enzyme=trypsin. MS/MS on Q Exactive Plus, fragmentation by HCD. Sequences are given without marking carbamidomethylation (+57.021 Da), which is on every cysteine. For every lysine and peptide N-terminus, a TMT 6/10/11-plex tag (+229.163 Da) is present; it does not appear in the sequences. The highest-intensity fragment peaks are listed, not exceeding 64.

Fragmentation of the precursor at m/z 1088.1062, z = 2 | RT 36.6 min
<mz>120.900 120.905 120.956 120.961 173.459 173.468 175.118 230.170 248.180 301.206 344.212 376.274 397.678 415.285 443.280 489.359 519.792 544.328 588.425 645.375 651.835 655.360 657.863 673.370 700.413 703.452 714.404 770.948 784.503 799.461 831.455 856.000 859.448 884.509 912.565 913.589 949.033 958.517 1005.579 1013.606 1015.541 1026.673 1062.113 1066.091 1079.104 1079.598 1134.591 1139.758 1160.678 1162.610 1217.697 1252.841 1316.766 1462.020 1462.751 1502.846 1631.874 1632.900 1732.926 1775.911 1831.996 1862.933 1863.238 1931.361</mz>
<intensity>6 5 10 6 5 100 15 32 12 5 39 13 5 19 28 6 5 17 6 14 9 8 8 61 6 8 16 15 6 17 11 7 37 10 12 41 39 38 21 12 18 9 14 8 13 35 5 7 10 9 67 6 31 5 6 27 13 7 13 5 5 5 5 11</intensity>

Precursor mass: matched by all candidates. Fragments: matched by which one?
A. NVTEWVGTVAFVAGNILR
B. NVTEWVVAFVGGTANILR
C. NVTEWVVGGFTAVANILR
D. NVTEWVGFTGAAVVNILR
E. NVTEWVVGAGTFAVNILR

(D)
Tally of matched b and y ions: 15 for A, 13 for B, 13 for C, 20 for D and 13 for E.

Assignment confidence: 99%
Peak assignments:
y1	175.12
y7	784.50
y9	912.57
y10	1013.61
y11	1160.68
y12	1217.70
y13	1316.77
y14	1502.85
y15	1631.87
y16	1732.93
y17	1832.00
b1	344.21
b2	443.28
b3	544.33
b4	673.37
b5	859.45
b6	958.52
b7	1015.54
b8	1162.61
b12	1462.75
b4-18	655.36
a2	415.29
a4	645.38
a5	831.46
prec-18(2+)	1079.10
prec-17(2+)	1079.60
tag ion	230.17